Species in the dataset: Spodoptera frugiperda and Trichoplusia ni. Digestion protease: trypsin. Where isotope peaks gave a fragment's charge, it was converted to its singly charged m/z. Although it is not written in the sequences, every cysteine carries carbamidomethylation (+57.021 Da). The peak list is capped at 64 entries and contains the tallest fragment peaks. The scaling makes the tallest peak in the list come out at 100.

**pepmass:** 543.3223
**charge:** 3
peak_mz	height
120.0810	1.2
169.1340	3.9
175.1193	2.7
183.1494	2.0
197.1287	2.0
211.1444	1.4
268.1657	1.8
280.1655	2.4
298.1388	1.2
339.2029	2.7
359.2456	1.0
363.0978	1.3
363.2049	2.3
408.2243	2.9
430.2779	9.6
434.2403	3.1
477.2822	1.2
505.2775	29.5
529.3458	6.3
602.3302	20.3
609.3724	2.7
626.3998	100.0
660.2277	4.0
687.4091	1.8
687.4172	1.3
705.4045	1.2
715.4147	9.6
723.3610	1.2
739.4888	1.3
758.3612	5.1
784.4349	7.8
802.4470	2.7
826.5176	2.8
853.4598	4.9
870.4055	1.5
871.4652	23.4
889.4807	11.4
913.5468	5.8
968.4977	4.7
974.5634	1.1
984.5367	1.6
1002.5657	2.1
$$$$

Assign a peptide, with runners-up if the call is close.
PPPAAAPISSIPVAAIR 99%

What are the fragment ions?
175.1193 [y1], 430.2779 [y4], 529.3458 [y5], 626.3998 [y6], 739.4888 [y7], 826.5176 [y8], 913.5468 [y9], 363.2049 [b4], 434.2403 [b5], 505.2775 [b6], 602.3302 [b7], 715.4147 [b8], 802.4470 [b9], 889.4807 [b10], 1002.5657 [b11], 609.3724 [y6-NH3], 784.4349 [b9-H2O], 871.4652 [b10-H2O], 477.2822 [a6], 687.4172 [a8], 974.5634 [a11], 169.1340 [int(PV-CO)], 183.1494 [int(PI-CO)], 197.1287 [int(PV)], 211.1444 [int(PI)], 268.1657 [int(PVA)], 339.2029 [int(PVAA)], 408.2243 [int(PPAAA)]

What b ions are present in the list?
b4, b5, b6, b7, b8, b9, b10 and b11.

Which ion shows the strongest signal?
You are looking at y6 at m/z 626.3998, which corresponds to the last 6 residues (PVAAIR), charge 1+.